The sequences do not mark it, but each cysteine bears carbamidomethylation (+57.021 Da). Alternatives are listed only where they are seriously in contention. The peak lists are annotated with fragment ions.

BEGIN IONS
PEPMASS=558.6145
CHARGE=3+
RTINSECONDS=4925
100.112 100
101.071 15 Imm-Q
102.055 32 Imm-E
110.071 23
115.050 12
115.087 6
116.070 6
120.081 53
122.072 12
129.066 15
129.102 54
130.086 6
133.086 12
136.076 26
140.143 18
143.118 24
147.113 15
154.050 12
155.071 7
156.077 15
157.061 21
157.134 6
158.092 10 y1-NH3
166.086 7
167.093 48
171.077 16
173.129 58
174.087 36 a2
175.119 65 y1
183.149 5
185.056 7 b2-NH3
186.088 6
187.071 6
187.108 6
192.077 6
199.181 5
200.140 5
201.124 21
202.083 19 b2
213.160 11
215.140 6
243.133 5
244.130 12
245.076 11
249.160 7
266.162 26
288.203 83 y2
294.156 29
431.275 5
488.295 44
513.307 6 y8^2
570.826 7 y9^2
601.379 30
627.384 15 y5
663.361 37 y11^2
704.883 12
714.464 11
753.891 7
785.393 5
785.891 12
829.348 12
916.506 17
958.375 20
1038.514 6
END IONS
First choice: NSM(ox)GQDLERPLELR (very strong)
Modifications: oxidation on M3; Formula: C68H116N22O25S; Intensity explained: 26%; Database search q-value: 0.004; Protein match: Desmoglein-1 (DSG1, Q02413); Organism: Homo sapiens; Neutral mass: 1672.822 Da; Termini: one end was not made by the enzyme; Order taken from the database: N1-S2, G4-Q5, L7-R9, P10-E12

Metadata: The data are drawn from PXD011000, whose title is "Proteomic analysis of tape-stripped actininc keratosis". Taxonomy: Homo sapiens. Experimental condition: material: skin stratum corneum (tape strip); clinical group: actinic keratosis lesion. The digestion used trypsin. Instrument: Q Exactive; fragmentation: HCD.